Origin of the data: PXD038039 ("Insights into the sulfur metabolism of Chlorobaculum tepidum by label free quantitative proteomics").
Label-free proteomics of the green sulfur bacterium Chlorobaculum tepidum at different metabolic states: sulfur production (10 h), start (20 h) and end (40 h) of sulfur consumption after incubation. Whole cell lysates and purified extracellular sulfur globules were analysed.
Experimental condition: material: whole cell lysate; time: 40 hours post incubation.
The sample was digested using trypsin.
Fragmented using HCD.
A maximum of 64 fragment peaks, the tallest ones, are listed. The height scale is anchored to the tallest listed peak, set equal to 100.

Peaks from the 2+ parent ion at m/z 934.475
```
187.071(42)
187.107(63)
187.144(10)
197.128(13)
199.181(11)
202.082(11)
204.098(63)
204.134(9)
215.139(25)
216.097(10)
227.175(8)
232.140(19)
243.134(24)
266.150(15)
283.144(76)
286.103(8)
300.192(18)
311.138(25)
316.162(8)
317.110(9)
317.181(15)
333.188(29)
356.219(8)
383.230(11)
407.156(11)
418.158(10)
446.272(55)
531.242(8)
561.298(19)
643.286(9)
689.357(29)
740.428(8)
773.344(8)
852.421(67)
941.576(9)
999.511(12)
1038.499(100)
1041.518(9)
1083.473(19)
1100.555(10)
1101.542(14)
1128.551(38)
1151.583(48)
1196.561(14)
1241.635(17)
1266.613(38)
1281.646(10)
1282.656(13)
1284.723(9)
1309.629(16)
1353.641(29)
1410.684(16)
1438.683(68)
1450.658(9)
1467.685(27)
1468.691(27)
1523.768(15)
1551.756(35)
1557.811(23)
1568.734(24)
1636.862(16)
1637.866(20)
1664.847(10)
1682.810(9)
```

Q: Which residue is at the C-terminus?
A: Glutamine (Q)

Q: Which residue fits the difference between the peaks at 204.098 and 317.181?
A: With a residue mass of 113.084, leucine or isoleucine (L/I) matches the gap of 113.083.

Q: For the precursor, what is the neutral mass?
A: That works out to 1866.935 Da: (m/z − 1.00728) × 2.

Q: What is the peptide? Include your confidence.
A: YFSGEDLDRILELIGQ (confidence 0.99)

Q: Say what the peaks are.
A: 283.144 a2; 1438.683 b12; 204.098 y2; 187.071 y2-17; 1551.756 b13; 311.138 b2; 1557.811 y14; 1637.866 a14 isotope; 1083.473 b9; 1410.684 a12; 1636.862 a14; 1309.629 b11; 317.181 y3; 1523.768 a13; 1196.561 b10; 1282.656 a11 isotope; 1281.646 a11; 1664.847 b14; 1284.723 y11; 941.576 y8; 356.219 int. ILE

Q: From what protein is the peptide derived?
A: Partitioning protein, ParB family (CT1851, Q8KBD7), residues 279 to 294.

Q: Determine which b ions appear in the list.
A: b2, b9, b10, b11, b12, b13 and b14.

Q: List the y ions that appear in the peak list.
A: y2, y3, y8, y11 and y14.